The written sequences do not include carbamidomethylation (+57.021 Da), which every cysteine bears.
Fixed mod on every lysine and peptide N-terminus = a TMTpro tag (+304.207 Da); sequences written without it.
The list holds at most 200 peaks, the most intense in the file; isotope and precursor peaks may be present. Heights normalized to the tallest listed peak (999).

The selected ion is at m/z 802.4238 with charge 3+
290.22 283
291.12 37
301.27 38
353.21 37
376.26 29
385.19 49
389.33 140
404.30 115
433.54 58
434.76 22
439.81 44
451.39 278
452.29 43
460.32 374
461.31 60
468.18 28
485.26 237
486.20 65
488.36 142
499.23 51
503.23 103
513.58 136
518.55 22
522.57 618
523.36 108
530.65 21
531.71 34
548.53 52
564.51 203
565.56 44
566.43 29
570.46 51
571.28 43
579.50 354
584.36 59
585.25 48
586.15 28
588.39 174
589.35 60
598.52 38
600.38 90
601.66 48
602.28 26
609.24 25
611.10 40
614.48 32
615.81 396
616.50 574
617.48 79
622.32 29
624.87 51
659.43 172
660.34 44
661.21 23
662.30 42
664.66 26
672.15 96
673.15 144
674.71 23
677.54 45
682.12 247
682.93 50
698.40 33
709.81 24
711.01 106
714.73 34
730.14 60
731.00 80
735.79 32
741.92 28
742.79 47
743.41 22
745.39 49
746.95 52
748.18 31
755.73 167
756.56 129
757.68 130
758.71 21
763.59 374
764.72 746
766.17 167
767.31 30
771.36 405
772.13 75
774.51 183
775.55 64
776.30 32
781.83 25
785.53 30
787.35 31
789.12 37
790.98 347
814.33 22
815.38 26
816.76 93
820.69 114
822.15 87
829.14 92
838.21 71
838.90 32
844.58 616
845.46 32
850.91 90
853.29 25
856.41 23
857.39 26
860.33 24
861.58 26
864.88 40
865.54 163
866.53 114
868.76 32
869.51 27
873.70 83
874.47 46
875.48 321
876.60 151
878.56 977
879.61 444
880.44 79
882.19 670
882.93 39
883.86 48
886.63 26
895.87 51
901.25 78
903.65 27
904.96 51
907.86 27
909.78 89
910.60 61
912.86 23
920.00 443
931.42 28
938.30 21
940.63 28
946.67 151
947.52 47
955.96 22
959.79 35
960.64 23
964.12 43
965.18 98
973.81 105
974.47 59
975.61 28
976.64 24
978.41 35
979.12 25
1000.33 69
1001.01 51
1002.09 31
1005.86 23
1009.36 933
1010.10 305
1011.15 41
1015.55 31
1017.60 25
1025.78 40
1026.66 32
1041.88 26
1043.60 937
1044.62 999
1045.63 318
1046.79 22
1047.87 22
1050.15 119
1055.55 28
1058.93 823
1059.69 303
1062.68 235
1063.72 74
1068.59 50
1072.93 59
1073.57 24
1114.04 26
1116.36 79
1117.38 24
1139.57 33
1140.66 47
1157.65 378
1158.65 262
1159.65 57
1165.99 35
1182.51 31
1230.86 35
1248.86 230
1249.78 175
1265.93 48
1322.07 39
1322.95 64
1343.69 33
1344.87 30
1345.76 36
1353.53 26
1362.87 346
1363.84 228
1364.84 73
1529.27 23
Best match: VVIFDPSWNPATDAQAVDR
P(correct): 99%
Competing matches: none in contention
Molecular formula: C102[13C]7H166N26[15N]2O33
Calculated mass: 2404.2348 Da
Precursor error: +6.2 ppm
Protein's organism: Homo sapiens
Measured neutral mass: 2404.250 Da
Order not fixed by the main ion series: V2-I3, D18-R19
Interpreted peaks: 290.22 y2; 389.33 y3; 404.30 b1; 460.32 y4; 461.31 y4+i; 488.36 b6(2+); 522.57 y10(2+); 579.50 y11(2+); 588.39 y5; 589.35 y5+i; 598.52 b3-H2O; 616.50 b3; 617.48 b3+i; 659.43 y6; 660.34 y6+i; 673.15 b9-H2O(2+); 682.12 b9(2+); 763.59 b4; 764.72 y14(2+); 766.17 b11(2+); 774.51 y7; 775.55 y7+i; 816.76 b12(2+); 822.15 y15(2+); 875.48 y8; 876.60 y8+i; 878.56 b5; 879.61 b5+i; 909.78 b14(2+); 946.67 y9; 947.52 y9+i; 973.81 b15(2+); 1009.36 b16(2+); 1043.60 y10; 1058.93 b17(2+); 1062.68 b7; 1063.72 b7+i; 1157.65 y11; 1158.65 y11+i; 1248.86 b8; 1249.78 b8+i; 1343.69 y12; 1344.87 y12+i; 1362.87 b9; 1363.84 b9+i

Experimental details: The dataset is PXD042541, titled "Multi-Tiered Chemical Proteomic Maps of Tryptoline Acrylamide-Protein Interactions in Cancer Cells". Biological source: Homo sapiens. Recorded for this sample: strain: Ramos; material: cells. For digestion, trypsin was used. How were the ions fragmented? By CID. MS2 resolution: low (0.5 m/z tolerance).